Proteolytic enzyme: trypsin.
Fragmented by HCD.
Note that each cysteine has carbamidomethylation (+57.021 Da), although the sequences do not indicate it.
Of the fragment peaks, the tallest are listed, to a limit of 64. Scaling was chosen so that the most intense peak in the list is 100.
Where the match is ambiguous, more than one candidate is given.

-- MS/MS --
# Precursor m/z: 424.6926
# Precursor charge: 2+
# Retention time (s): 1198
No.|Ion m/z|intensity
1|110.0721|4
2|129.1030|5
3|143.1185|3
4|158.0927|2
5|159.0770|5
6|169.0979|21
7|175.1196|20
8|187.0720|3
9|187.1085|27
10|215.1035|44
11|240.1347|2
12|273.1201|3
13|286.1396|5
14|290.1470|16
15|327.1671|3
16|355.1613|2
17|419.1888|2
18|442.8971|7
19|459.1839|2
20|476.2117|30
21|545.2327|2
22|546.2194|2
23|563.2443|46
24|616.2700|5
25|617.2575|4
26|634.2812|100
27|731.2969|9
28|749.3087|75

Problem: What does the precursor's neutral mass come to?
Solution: It comes to 847.371 Da, via (m/z − 1.00728) × 2.

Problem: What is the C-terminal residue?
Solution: Arginine [R].

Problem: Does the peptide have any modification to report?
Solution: No, there is none to report.

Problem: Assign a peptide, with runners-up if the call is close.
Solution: VDASGEDR (99%)

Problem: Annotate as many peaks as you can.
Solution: 158.0927 y1-NH3; 159.0770 int AS; 175.1196 y1; 187.0720 int DA; 187.1085 a2; 215.1035 b2; 273.1201 y2-NH3; 286.1396 b3; 290.1470 y2; 355.1613 b4-H2O; 419.1888 y3; 459.1839 y4-NH3; 476.2117 y4; 545.2327 y5-H2O; 546.2194 y5-NH3; 563.2443 y5; 616.2700 y6-H2O; 617.2575 y6-NH3; 634.2812 y6; 731.2969 y7-H2O; 749.3087 y7

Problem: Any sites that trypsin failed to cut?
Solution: Zero.

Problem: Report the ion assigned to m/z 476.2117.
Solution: The peak at m/z 476.2117 is the ion y4, which here means the last 4 residues (GEDR), charge 1+.